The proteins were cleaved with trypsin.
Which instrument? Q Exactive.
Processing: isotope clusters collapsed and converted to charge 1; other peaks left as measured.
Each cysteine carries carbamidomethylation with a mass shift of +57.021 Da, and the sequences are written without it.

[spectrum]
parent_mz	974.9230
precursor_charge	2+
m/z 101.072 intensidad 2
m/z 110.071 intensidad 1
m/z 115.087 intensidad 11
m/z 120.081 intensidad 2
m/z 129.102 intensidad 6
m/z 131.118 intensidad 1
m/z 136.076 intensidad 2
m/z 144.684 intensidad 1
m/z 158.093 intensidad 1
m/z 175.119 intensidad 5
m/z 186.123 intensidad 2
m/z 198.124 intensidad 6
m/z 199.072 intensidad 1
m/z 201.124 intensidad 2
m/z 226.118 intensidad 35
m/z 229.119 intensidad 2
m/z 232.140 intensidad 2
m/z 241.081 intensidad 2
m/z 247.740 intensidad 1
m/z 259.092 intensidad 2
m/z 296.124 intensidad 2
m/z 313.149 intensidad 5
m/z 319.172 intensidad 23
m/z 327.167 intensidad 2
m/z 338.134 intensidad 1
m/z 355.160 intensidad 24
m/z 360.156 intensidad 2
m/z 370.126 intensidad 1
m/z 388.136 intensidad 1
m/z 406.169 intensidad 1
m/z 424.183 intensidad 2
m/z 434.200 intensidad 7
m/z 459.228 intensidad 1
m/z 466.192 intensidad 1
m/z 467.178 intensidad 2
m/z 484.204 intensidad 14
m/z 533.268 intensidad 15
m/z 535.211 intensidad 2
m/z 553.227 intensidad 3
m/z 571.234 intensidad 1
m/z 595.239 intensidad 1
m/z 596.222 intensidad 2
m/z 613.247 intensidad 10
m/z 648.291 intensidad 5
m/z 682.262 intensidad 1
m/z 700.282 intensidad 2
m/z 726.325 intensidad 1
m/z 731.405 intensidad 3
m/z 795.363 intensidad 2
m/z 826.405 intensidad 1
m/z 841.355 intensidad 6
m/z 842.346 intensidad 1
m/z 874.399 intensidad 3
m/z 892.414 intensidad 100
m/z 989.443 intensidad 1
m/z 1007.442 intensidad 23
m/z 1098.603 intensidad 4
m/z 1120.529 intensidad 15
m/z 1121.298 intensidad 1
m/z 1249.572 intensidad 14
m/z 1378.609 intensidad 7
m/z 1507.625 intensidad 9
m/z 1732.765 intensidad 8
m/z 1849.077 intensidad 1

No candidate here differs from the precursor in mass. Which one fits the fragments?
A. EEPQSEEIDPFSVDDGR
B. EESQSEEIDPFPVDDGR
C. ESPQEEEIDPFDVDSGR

Option C. Matched ions (b and y): 13 for A, 3 for B and 15 for C.

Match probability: 99%
Peak identities: 101.072 -> imm Q, 120.081 -> imm F, 158.093 -> y1-NH3, 175.119 -> y1, 198.124 -> int(PQ-CO), 199.072 -> b2-H2O, 201.124 -> int(ID-CO), 226.118 -> int(PQ), 229.119 -> int(ID), 232.140 -> y2, 241.081 -> int(EE-H2O), 259.092 -> int(EE), 296.124 -> b3-H2O, 313.149 -> int(SPQ), 319.172 -> y3, 355.160 -> int(PQE), 360.156 -> int(DPF), 370.126 -> int(EEE-H2O), 388.136 -> int(EEE), 424.183 -> b4-H2O, 434.200 -> y4, 484.204 -> int(PQEE), 533.268 -> y5, 553.227 -> b5-H2O, 571.234 -> b5, 613.247 -> int(PQEEE), 648.291 -> y6, 682.262 -> b6-H2O, 700.282 -> b6, 726.325 -> int(PQEEEI), 795.363 -> y7, 874.399 -> y8-H2O, 892.414 -> y8, 1007.442 -> y9, 1120.529 -> y10, 1249.572 -> y11, 1378.609 -> y12, 1732.765 -> y15